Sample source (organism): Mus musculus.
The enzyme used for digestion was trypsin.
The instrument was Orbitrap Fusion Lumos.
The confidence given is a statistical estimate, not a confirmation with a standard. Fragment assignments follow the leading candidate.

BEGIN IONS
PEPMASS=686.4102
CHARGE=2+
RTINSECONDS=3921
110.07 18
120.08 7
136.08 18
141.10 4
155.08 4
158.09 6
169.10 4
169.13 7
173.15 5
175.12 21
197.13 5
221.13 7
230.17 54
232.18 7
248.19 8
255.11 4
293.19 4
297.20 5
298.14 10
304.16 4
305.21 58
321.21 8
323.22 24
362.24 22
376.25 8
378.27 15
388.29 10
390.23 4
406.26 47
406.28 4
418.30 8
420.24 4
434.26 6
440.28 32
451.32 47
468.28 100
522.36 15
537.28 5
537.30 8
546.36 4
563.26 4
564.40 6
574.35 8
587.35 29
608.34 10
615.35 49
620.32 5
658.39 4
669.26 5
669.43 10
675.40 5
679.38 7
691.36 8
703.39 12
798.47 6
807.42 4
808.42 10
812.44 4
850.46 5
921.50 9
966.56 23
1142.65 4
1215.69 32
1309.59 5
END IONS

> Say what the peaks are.
| m/z | ion |
|---|---|
| 120.08 | Imm-F |
| 298.14 | internal PAE |
| 305.21 | tag ion |
| 378.27 | a1 |
| 406.26 | b1 |
| 451.32 | y1 |
| 522.36 | y2 |
| 546.36 | a3 |
| 574.35 | b3 |
| 669.43 | y3 |
| 675.40 | a4 |
| 703.39 | b4 |
| 798.47 | y4 |
| 850.46 | b5 |
| 921.50 | b6 |
| 966.56 | y6 |

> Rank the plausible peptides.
{"(+304.21)-TPAEFAK(+304.21)": "99%"}

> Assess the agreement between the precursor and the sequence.
Theoretical m/z = 686.4100, thus error = +0.3 ppm.

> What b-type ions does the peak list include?
b1, b3, b4, b5 and b6.